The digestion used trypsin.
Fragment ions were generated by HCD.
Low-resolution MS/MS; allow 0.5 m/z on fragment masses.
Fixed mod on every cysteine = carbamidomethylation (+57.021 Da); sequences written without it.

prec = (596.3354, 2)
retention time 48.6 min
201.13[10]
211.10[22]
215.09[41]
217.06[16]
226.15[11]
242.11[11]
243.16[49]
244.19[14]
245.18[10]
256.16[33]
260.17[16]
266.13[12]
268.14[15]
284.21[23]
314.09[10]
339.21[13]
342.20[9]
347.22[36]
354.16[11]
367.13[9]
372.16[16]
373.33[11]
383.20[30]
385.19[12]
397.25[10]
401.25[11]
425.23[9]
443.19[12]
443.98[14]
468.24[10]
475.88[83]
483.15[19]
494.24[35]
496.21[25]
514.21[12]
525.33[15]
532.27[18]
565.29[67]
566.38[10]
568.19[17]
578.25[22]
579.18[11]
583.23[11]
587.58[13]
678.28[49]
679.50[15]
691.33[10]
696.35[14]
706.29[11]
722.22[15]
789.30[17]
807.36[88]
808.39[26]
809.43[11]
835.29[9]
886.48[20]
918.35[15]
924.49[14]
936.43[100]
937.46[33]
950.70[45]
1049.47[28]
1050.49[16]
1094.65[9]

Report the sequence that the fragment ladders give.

In neutral form, the 2+ precursor at m/z 596.3354 has a mass of 1190.656 Da.

y-ion series, C-terminus onward, starting at 19.018 (water plus a proton):
y2 260.17: +241.15 = maybe K/Q + L/I; order not shown
y3 347.22: +87.05 = S
y4 494.24: +147.02 = F
y5 565.29: +71.05 = A
y6 678.28: +112.99 = L/I
y7 807.36: +129.08 = E
y8 936.43: +129.07 = E
y9 1049.47: +113.04 = L/I
Last y ion to MH+: 142.19 = a mass that would fit A + A

b ions: N-terminus first, starting mass one proton (1.007):
b(n) 256.16: +255.15 = maybe R + V; order not shown
b(n) 385.19: +129.03 = E
b(n) 514.21: +129.02 = E

These steps get as far as <gap 142.19>LEELAFS<gap 241.15>, leaving the gaps open. Any L could be I.

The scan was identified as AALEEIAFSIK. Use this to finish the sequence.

The gap of 142.19 is AA, calculated 142.074.
The gap of 241.15 is IK, calculated 241.179.
Peptide mass: 1190.655 Da (calculated).

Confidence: near certain, 99%
Peak identities:
y2-H2O: 242.11
y2-NH3: 243.16
b3: 256.16
y2: 260.17
y3: 347.22
b4-H2O: 367.13
b4: 385.19
y4: 494.24
b5-H2O: 496.21
b5: 514.21
y9(2+): 525.33
y5: 565.29
y5 M+1: 566.38
y6: 678.28
y7: 807.36
y7 M+1: 808.39
y8: 936.43
y8 M+1: 937.46
y9: 1049.47
y9 M+1: 1050.49